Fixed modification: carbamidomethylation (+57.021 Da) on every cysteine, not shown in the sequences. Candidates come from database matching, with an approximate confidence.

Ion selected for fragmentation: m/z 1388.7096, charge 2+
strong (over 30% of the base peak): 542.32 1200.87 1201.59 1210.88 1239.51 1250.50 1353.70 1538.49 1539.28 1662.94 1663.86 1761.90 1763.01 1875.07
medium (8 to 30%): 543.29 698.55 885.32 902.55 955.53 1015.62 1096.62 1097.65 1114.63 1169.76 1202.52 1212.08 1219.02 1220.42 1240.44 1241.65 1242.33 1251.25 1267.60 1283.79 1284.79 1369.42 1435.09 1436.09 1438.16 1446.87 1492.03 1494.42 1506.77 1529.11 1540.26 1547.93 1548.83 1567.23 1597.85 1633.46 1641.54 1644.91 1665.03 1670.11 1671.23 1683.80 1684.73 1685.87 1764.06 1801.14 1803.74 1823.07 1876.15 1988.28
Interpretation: YNPQNATLLVDTYNTLEQGVPNAIK 0.99
Monoisotopic mass: 2775.4079 Da
Mass error: -1.2 ppm
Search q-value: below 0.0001
Observed mass: 2775.405 Da
Residues the ladder does not order: Y1-N2, P3-T7, T15-L16, E17-Q18, G19-V20, P21-K25
Annotated peaks: 542.32 -> y5 | 698.55 -> y7 | 955.53 -> y9 | 1169.76 -> y11 | 1283.79 -> y12 | 1446.87 -> y13 | 1547.93 -> y14 | 1662.94 -> y15 | 1761.90 -> y16 | 1875.07 -> y17 | 1988.28 -> y18 | 1250.50 -> y23++ | 902.55 -> b8 | 1015.62 -> b9 | 1114.63 -> b10 | 1644.91 -> y15-H2O | 885.32 -> b8-NH3 | 1096.62 -> b10-H2O | 1097.65 -> b10-NH3 | 1201.59 -> y22++ or a11 | 543.29 -> y5 iso1 | 1284.79 -> y12 iso1 | 1548.83 -> y14 iso1 | 1663.86 -> y15 iso1 | 1763.01 -> y16 iso1 | 1876.15 -> y17 iso1

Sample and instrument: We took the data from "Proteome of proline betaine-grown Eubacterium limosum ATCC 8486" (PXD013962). The sample was obtained from Eubacterium limosum. Anaerobic cultures harvested at OD600 0.45; cryogrinding, RIPA and urea/thiourea lysis, TCA precipitation, trypsin digestion; 2D LC (high-pH C18, 8 fractions, then low-pH C18) on Orbitrap Fusion with CID/ETD ion-trap MS2. Conditions of this sample: strain: ATCC 8486; material: cells; medium: defined medium with 50 mM proline betaine; treatment: growth substrate proline betaine. Proteolytic enzyme: trypsin. Analysis was carried out on Orbitrap Fusion. Fragment m/z values are accurate only to about 0.5.